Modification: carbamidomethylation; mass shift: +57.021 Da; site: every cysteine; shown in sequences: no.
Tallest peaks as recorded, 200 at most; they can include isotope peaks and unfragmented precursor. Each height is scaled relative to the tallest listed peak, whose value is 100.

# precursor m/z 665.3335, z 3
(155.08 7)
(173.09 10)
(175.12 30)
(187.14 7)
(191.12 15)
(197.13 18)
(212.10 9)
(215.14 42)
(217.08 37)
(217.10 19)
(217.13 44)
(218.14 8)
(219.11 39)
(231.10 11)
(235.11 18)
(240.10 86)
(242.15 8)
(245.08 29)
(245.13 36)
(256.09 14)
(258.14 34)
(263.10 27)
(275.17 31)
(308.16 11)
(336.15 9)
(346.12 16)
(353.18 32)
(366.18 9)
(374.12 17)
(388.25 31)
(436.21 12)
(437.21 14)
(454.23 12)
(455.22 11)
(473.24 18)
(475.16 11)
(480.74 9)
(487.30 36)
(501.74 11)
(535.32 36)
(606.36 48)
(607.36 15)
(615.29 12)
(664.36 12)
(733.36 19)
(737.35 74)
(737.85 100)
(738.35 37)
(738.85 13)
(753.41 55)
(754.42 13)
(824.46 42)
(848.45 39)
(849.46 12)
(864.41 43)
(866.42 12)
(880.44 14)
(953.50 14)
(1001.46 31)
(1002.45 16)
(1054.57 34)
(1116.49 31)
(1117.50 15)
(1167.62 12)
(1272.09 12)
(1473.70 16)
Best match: (-17.03)-QQLTDEELTEAFAFLQK, strong, 90%
Modified residues: cyclisation to pyroglutamate on the N-terminus
Molecular formula: C90H136N20O31
Precursor error: +5.3 ppm
Cleavages seen: 12 of 16
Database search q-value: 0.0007
Protein: Peptidyl-prolyl cis-trans isomerase (PA3262, Q9HYX8)
Position in protein: 73-89
Residues the ladder does not order: Q1-Q2, D5-E7, Q16-K17
Identified fragments: y2 +QK at 275.17, y3 +L at 388.25, y4 +F at 535.32, y5 +A at 606.36, y6 +F at 753.41, y7 +A at 824.46, y8 +E at 953.50, y9 +T at 1054.57, y10 +L at 1167.62, b2 +(-17.03)-QQ at 240.10, b3 +L at 353.18, b4 +T at 454.23, y2-NH3 at 258.14, b3-NH3 at 336.15, b4-H2O at 436.21, b4-NH3 at 437.21, a2 at 212.10, int. TDE at 346.12, int. FAF at 366.18, int. DEE at 374.12, y6 13C at 754.42
Further peaks fit a co-eluting peptide: FDTGVPFLDHMMDQIAR, 3+, precursor 664.98. Ions: y1 at 175.12, b2 at 263.10, y4 at 487.30, y7 at 864.41, y8 at 1001.46, y9 at 1116.49, y12 at 1473.70

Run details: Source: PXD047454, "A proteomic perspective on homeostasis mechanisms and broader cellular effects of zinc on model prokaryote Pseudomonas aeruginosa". The sample under study is from Pseudomonas aeruginosa PAO1. Sample details: material: cells; medium: M9 minimal medium; time: 16 h (mid-log phase). Digestion: trypsin. The instrument was Q Exactive.